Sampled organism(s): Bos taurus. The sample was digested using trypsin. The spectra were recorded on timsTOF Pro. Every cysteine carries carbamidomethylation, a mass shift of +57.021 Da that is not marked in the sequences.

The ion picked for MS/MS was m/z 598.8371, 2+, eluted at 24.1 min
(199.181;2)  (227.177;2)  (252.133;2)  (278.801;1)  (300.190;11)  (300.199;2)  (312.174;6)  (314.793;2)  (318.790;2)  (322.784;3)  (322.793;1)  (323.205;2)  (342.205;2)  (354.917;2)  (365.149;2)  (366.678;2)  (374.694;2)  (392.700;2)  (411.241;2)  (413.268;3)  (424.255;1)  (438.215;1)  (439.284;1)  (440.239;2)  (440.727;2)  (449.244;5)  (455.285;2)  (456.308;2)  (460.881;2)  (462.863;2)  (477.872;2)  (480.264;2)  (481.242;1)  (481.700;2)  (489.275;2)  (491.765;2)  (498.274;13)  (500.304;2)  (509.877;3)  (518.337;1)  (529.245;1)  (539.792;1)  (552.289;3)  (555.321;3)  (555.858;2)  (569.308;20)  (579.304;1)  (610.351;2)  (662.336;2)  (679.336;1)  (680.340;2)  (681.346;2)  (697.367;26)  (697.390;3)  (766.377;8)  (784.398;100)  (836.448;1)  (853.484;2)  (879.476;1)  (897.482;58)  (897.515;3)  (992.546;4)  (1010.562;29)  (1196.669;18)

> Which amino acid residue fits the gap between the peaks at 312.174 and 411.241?
A residue mass of 99.068, that of valine (V), matches the observed gap of 99.067.

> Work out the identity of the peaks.
312.17 [y2 +HR], 411.24 [y3 +V], 498.27 [y4 +S], 569.31 [y5 +A], 697.37 [y6 +Q], 784.40 [y7 +S], 392.70 [y7 2+], 897.48 [y8 +L], 449.24 [y8 2+], 1010.56 [y9 +L], 555.32 [y10 2+ +V], 300.19 [b3 +SVL], 413.27 [b4 +L], 500.30 [b5 +S], 480.26 [y4-H2O], 481.24 [y4-NH3], 552.29 [y5-NH3], 680.34 [y6-NH3], 766.38 [y7-H2O], 879.48 [y8-H2O], 440.24 [y8-H2O 2+], 440.73 [y8-NH3 2+], 992.55 [y9-H2O], 610.35 [b6-H2O], 1196.67 [p]

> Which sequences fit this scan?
{"SVLLSQASVHR": "firm"}

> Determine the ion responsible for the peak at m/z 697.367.
Ion y6 is the peak at m/z 697.367: the last 6 residues (QASVHR), charge 1+.